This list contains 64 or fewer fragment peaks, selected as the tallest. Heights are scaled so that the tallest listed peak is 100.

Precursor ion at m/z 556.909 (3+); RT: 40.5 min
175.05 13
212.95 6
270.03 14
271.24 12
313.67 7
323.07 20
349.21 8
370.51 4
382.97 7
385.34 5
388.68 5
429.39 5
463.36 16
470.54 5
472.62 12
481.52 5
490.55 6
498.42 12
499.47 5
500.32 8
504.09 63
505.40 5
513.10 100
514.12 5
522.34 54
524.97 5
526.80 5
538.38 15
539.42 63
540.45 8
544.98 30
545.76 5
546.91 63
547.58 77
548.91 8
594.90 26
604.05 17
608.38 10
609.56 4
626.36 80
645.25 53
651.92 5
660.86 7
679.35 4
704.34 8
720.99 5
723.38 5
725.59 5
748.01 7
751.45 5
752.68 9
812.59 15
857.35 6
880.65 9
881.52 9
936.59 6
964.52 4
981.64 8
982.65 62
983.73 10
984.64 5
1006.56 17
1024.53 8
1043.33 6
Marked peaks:
  175.05 y1 or y3^2
  349.21 y3
  385.34 b3
  429.39 b7^2
  463.36 y4
  472.62 b8^2
  498.42 b4
  499.47 b4+i
  513.10 y9^2
  522.34 b9^2
  594.90 b10-18^2
  604.05 b10^2
  608.38 y5-18
  609.56 y5-18+i
  626.36 y5
  645.25 b5
  660.86 b11^2
  704.34 b12^2
  725.59 y6
  748.01 b13^2
  812.59 y7
  857.35 b7
  1006.56 y9-18
  1024.53 y9
  1043.33 b9
ID: HC(cam)SLM(ox)PDSVYNSSR
Conf.: firm, 99%
Could also be: none in contention
Modified residues: carbamidomethylation on C2 and oxidation on M5
Calculated mass: 1667.7032 Da
Intensity explained: 46%
Cleavages seen: 10 of 13
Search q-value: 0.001
Precursor neutral mass: 1667.705 Da
Order not shown by the fragments: H1-S3, P6-D7

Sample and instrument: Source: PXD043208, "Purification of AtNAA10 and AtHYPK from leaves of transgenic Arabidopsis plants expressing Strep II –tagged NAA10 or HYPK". Organism(s): Arabidopsis thaliana. Conditions of this sample: material: leaf; time: 6 weeks after germination; medium: soil, short-day; extract: Strep-Tactin XT affinity pull-down eluate. Protease for the digest: trypsin. Acquired on Q Exactive HF with CID. Expect fragment mass errors of up to 0.5 m/z.